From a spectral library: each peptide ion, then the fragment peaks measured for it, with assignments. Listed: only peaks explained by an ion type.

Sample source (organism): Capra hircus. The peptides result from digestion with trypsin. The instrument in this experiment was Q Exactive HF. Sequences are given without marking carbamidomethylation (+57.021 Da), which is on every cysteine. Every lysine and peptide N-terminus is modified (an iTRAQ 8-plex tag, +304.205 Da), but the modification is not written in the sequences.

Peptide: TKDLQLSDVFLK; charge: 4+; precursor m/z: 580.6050
101.071 94 imm Q
305.210 119 tag ion
406.259 61 b1+
419.782 101 b2++
451.315 886 y1+
477.295 999 b3++
533.837 317 b4++
564.400 338 y2+
597.867 765 b5++
654.409 146 b6++
697.927 66 b7++
711.472 140 y3+
746.438 125 b8-H2O++
755.438 810 b8++
Confidence: very strong, 99%

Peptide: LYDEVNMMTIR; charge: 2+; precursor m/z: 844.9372
104.053 151 imm M
136.076 410 imm Y
158.092 141 y1-NH3+
175.119 581 y1+
271.176 118 y2-NH3+
288.205 126 y2+
372.223 117 y3-NH3+
390.300 160 a1+
418.295 634 b1+
520.294 134 y4+
696.384 226 b3+
748.358 120 y6-NH3+
765.374 213 y6+
825.420 277 b4+
864.446 281 y7+
975.478 203 y8-H2O+
993.487 765 y8+
1038.536 294 b6+
1108.506 403 y9+
1271.586 709 y10+
1384.656 999 b9-NH3+
Confidence: very strong, 99%

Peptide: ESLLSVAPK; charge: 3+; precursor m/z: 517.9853
102.055 348 imm E
274.687 818 y2++
305.208 349 tag ion
434.250 483 b1+
451.313 960 y1+
503.272 435 b2-H2O+
521.282 903 b2+
548.365 999 y2+
606.373 282 a3+
616.352 312 b3-H2O+
634.366 955 b3+
747.448 345 b4+
816.470 774 b5-H2O+
834.483 267 b5+
Confidence: very strong, 99%

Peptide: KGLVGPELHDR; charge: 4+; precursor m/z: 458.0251
110.071 451 imm H
127.087 141 int. GP-CO
155.082 85 int. GP
175.119 462 y1+
199.108 65 int. PE-CO
214.106 136 y3++
227.103 63 int. PE
253.093 78 int. HD
284.124 74 int. GPE
290.147 161 y2+
369.256 374 b1++
383.697 77 y6++
397.767 999 b2++
410.179 76 y3-NH3+
427.206 268 y3+
454.309 531 b3++
503.843 93 b4++
532.353 167 b5++
540.288 286 y4+
651.323 79 y5-H2O+
669.331 173 y5+
766.383 94 y6+
823.404 168 y7+
Confidence: very strong, 99%

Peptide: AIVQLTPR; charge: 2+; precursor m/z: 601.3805
101.071 174 imm Q
112.087 141 imm R-NH3
175.119 329 y1+
228.134 262 int. VQ
255.145 711 y2-NH3+
272.172 389 y2+
341.219 189 int. IVQ
356.193 150 y3-NH3+
376.246 999 b1+
461.337 122 a2+
486.302 158 y4+
489.330 547 b2+
588.399 378 b3+
614.364 213 y5+
713.429 482 y6+
716.457 429 b4+
826.513 582 y7+
829.543 113 b5+
Confidence: very strong, 99%

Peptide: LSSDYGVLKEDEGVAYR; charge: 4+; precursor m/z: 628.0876
102.055 62 imm E
136.076 999 imm Y
175.119 184 y1+
321.156 75 y2-NH3+
392.193 56 y3-NH3+
409.220 141 y3+
418.293 388 b1+
487.315 77 b2-H2O+
505.326 93 b2+
565.310 276 y5+
676.341 66 y6-H2O+
685.863 165 y9++
694.353 313 y6+
707.384 628 b4+
742.405 182 y10++
809.380 195 y7+
820.450 89 y12++
870.449 84 b5+
920.410 69 y8-H2O+
927.470 454 b6+
938.422 235 y8+
1026.536 113 b7+
Confidence: very strong, 99%